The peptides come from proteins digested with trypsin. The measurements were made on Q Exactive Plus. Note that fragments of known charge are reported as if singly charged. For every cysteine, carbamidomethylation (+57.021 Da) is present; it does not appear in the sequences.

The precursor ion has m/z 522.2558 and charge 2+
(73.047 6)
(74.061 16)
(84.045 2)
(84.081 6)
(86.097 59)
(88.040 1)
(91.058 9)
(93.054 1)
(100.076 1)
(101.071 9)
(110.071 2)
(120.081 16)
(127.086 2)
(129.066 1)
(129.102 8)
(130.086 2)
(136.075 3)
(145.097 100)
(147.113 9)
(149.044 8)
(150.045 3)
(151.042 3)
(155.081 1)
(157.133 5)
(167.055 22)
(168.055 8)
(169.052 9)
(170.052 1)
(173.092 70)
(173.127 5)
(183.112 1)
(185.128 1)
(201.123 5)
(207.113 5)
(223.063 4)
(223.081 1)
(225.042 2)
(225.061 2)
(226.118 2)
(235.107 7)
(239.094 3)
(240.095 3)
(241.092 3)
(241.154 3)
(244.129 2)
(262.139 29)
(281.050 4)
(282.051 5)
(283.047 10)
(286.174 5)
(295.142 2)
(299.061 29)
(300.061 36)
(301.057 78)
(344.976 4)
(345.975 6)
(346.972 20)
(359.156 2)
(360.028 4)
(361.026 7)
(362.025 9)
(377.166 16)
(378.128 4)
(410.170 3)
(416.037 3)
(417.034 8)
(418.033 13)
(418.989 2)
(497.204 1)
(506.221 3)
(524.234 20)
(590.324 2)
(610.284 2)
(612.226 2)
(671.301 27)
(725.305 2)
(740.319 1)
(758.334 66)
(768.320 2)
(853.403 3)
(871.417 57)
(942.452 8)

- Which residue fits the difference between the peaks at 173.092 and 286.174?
  The spacing comes out at 113.082. That corresponds to leucine or isoleucine (L/I), residue mass 113.084.

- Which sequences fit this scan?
  1. TALSFFDDK, 99%

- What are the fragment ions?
  a1 (74.061), immonium K-NH3 (84.081), immonium L/I (86.097), immonium D (88.040), immonium F (120.081), y1-H2O (129.102), y1-NH3 (130.086), a2 (145.097), y1 (147.113), b2-H2O (155.081), int. AL-CO (157.133), b2 (173.092), int. LS-CO (173.127), int. LS-H2O (183.112), int. AL (185.128), int. LS (201.123), int. SF-CO (207.113), int. SF (235.107), y2-H2O (244.129), y2 (262.139), b3 (286.174), int. FF (295.142), y3-H2O (359.156), y3 (377.166), int. FDD (378.128), int. FFD (410.170), int. SFFD (497.204), y4-H2O (506.221), y4 (524.234), y5 (671.301), y6-H2O (740.319), y6 (758.334), y7-H2O (853.403), y7 (871.417), y8 (942.452)

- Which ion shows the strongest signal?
  m/z 145.097 is assigned as a2, that is, the first 2 residues (TA), charge 1+, minus CO.

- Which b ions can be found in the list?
  b2 and b3.